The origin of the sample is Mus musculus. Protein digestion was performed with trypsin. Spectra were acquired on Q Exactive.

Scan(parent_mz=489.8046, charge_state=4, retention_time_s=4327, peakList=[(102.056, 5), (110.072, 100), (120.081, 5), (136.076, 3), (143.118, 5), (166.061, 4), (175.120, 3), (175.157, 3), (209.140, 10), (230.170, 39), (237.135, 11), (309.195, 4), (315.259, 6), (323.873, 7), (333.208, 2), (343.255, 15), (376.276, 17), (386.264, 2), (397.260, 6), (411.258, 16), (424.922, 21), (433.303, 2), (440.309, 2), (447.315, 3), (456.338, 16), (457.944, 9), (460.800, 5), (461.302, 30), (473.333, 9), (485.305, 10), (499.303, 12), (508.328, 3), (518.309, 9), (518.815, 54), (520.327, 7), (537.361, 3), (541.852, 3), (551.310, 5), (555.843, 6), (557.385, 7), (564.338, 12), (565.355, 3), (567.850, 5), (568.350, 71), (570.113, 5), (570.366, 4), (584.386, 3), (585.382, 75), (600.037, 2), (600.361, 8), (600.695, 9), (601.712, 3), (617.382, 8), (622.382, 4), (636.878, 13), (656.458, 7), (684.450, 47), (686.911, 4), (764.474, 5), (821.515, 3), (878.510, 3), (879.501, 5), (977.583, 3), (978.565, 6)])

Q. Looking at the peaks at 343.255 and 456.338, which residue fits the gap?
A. Spacing 113.083 -> leucine or isoleucine (L/I), residue mass 113.084.

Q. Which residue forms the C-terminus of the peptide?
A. Lysine, symbol K.

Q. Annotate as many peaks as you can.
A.
y1 376.276
y3 564.338
y4 2+ 461.302
y5 2+ 518.815
y6 2+ 568.350
y7 2+ 636.878
y7 3+ 424.922
y8 3+ 457.944
b1 343.255
b2 456.338
b3 585.382
b4 684.450
b5 821.515
b5 2+ 411.258
b7 2+ 518.309
a1 315.259
a3 557.385
a4 656.458
precursor-H2O 4+ 485.305
int. VH-CO 209.140
int. VH 237.135
imm E 102.056
imm H 110.072
cleaved tag 230.170

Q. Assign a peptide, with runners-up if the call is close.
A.
* (+229.16)-ILEVHVDK(+229.16)GMK(+229.16), probability 99%

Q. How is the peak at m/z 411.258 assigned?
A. The peak at m/z 411.258 belongs to b5 2+, i.e. the first 5 residues (ILEVH), charge 2+.

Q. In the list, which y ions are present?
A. y1, y3, y4, y5, y6, y7 and y8.